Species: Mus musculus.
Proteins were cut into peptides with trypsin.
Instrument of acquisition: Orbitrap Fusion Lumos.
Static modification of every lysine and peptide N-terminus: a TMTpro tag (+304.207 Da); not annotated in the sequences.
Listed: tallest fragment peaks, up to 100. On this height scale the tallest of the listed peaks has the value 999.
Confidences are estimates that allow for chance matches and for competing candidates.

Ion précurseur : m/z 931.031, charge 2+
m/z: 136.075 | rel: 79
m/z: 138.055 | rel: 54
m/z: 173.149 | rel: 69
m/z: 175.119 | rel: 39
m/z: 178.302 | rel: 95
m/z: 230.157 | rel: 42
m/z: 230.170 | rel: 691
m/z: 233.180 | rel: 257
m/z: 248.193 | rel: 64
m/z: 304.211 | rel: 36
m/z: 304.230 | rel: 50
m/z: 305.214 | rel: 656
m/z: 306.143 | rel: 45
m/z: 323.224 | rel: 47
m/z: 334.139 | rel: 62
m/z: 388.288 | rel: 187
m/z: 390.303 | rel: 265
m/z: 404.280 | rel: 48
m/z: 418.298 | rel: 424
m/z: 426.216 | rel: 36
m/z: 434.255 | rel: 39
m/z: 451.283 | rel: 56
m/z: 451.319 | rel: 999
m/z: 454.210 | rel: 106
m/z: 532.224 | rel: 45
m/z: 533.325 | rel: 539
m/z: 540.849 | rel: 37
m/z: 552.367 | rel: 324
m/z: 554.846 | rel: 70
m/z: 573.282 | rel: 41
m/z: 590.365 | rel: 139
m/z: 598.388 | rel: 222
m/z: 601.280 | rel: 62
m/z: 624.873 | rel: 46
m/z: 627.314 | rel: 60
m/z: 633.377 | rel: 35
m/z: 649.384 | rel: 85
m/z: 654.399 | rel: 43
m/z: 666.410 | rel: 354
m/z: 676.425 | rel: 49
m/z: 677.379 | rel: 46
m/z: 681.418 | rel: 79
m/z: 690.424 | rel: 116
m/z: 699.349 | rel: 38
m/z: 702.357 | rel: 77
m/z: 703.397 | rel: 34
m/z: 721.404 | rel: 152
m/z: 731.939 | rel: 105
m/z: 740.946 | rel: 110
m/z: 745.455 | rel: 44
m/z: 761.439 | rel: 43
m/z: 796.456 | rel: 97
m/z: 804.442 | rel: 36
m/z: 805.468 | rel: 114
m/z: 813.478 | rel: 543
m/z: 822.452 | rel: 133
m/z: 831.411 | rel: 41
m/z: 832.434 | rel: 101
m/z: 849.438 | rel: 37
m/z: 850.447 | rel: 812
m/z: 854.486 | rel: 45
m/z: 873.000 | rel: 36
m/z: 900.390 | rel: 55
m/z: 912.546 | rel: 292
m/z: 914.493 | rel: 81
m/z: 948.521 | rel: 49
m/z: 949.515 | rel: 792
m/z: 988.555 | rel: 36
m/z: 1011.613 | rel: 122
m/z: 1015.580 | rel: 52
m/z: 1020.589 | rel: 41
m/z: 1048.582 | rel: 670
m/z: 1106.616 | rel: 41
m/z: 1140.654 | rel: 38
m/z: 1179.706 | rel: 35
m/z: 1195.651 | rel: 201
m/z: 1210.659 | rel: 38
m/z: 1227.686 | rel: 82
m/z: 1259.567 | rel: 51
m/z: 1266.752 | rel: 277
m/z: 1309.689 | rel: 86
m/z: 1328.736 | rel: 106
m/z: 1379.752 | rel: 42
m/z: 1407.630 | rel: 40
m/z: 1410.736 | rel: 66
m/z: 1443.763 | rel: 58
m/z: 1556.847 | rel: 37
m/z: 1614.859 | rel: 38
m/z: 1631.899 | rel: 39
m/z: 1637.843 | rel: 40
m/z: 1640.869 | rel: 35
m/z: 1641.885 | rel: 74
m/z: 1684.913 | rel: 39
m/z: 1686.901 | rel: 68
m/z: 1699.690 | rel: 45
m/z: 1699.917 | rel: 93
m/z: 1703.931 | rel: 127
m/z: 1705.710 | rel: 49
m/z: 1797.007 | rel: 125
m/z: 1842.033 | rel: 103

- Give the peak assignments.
  451.319 [y1+], 552.367 [y2+], 666.410 [y3+], 813.478 [y4+], 912.546 [y5+], 1011.613 [y6+], 1140.654 [y7+], 1227.686 [y8+], 1328.736 [y9+], 1443.763 [y10+], 418.298 [b1+], 533.325 [b2+], 721.404 [b4+], 850.447 [b5+], 949.515 [b6+], 1048.582 [b7+], 1195.651 [b8+], 1309.689 [b9+], 1410.736 [b10+], 649.384 [y3-NH3+], 796.456 [y4-NH3+], 1210.659 [y8-NH3+], 703.397 [b4-H2O+], 832.434 [b5-H2O+], 390.303 [a1+], 822.452 [a5+], 1020.589 [a7+], 305.214 [cleaved tag]

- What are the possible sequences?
  LDTSEVVFNTK
Probability correct: 0.99

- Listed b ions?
  b1, b2, b4, b5, b6, b7, b8, b9 and b10.

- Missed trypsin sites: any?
  It has none.